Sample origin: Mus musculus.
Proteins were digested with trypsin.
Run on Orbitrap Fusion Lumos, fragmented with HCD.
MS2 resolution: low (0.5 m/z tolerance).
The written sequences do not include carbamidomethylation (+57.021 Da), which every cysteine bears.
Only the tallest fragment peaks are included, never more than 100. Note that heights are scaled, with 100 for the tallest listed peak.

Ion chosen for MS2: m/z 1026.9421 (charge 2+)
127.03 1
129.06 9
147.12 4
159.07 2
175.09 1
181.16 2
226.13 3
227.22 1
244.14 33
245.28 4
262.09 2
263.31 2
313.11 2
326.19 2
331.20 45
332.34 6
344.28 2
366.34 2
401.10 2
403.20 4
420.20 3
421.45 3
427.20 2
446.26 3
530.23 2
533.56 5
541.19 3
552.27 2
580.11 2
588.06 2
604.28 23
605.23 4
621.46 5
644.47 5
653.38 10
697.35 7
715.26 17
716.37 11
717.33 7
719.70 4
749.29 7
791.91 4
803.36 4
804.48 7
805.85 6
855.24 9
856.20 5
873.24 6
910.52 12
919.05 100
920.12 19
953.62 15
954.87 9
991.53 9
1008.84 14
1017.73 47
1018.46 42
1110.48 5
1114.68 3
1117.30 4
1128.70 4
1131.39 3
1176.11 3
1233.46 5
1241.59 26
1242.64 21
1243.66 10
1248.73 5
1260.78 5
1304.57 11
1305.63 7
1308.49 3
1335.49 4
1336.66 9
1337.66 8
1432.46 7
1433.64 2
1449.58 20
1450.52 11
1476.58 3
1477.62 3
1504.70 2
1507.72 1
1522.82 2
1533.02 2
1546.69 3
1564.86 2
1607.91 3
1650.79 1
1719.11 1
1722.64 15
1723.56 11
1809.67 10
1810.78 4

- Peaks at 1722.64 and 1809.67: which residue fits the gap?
  The interval measures 87.03 and matches serine (S), residue mass 87.03.

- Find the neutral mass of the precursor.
  The calculation (m/z − 1.00728) × 2 returns 2051.870 Da.

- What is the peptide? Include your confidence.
  1. TDWSSGDASRPSSDSADSPK, very strong, 99%

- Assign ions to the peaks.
  129.06 is y1-H2O; 147.12 is y1; 159.07 is immonium W; 226.13 is y2-H2O; 244.14 is y2; 313.11 is y3-H2O; 331.20 is y3; 403.20 is b3; 446.26 is y4; 604.28 is y6; 605.23 is y6 13C; 749.29 is b7; 919.05 is y18 2+; 1017.73 is p-H2O 2+; 1233.46 is y12; 1304.57 is y13; 1305.63 is y13 13C; 1432.46 is b14-NH3; 1433.64 is b14-NH3 13C; 1449.58 is b14; 1450.52 is b14 13C; 1476.58 is y15; 1477.62 is y15 13C; 1546.69 is y16-NH3; 1722.64 is b17; 1723.56 is b17 13C; 1809.67 is b18; 1810.78 is b18 13C

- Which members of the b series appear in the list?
  b3, b7, b14, b17 and b18.

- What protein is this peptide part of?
  Rho guanine nucleotide exchange factor 12 (Arhgef12, Q8R4H2), residues 292 to 311.

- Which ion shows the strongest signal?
  What appears at m/z 919.05 is y18 2+, namely the last 18 residues (WSSGDASRPSSDSADSPK), charge 2+.